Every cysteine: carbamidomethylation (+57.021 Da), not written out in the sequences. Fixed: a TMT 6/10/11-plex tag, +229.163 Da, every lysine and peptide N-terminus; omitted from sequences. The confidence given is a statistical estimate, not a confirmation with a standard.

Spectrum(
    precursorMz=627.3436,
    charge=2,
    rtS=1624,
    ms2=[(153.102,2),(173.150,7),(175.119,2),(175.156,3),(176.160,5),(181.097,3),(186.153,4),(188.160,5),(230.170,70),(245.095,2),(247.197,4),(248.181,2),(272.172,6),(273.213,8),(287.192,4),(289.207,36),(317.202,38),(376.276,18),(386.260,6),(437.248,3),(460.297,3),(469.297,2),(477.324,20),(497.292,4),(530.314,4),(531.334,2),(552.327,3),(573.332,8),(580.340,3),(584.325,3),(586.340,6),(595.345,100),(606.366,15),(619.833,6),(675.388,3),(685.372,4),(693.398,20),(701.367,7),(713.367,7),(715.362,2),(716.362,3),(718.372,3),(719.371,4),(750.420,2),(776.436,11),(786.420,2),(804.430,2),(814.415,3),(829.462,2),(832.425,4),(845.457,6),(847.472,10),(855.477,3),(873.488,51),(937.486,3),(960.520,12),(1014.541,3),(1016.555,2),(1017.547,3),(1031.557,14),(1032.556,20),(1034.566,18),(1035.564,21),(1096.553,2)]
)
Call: SPM(+15.99)SETK
Posterior probability: 99%
Mods: oxidation on M3
Bond coverage: 5 of 6
Organism: Mus musculus
Stretches of unproven order: P2-M3
Annotated peaks: 595.345 [prec-64^2], 230.170 [tag ion], 873.488 [y6-64], 317.202 [b1], 289.207 [a1], 693.398 [y4], 477.324 [y2], 376.276 [y1], 606.366 [y3], 776.436 [y5-64], 713.367 [b5-64], 386.260 [a2], 497.292 [b3-64], 937.486 [y6], 584.325 [b4-64], 814.415 [b6-64], 460.297 [y2-17], 675.388 [y4-18]

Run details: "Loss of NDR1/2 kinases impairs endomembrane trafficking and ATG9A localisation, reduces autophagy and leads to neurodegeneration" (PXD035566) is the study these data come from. This sample is of Mus musculus origin. Digestion enzyme: trypsin. Spectra from Orbitrap Eclipse, fragmentation method HCD.